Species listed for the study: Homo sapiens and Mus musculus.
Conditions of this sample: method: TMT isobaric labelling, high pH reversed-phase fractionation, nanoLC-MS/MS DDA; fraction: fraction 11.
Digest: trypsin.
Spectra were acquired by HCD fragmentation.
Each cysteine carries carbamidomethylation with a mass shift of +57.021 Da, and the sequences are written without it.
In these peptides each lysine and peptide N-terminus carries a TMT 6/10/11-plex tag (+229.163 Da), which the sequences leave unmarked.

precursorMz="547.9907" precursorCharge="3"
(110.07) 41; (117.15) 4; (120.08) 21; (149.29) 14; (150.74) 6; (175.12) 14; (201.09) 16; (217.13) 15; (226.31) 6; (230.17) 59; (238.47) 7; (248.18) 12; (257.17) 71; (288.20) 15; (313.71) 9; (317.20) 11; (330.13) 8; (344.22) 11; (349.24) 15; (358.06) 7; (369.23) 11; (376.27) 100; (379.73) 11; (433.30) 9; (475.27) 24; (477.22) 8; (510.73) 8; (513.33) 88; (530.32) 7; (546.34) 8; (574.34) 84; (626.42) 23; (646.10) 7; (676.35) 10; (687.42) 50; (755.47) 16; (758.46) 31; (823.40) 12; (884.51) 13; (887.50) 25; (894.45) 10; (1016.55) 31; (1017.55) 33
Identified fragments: 376.27 y1, 513.33 y2, 257.17 y2^2, 626.42 y3, 313.71 y3^2, 755.47 y4, 884.51 y5, 317.20 b1, 475.27 b3, 574.34 b4, 687.42 b5, 758.46 b6, 887.50 b7, 1016.55 b8, 369.23 y4-H2O^2, 546.34 a4, 201.09 internal-AE, 330.13 internal-AEE, 110.07 imm H, 230.17 tag ion, 1017.55 b8 iso1
Candidates:
  SASVLAEELHK (0.99)
Mods: only the fixed ones; Theoretical neutral mass: 1640.9503 Da; Mass error: -0.0 ppm; Matched intensity: 77%; Backbone bonds with an ion: 9 of 10; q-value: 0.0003; Precursor neutral mass: 1640.950 Da; Peptide ends: one end was not made by the enzyme; Residues whose order the peaks leave open: A2-S3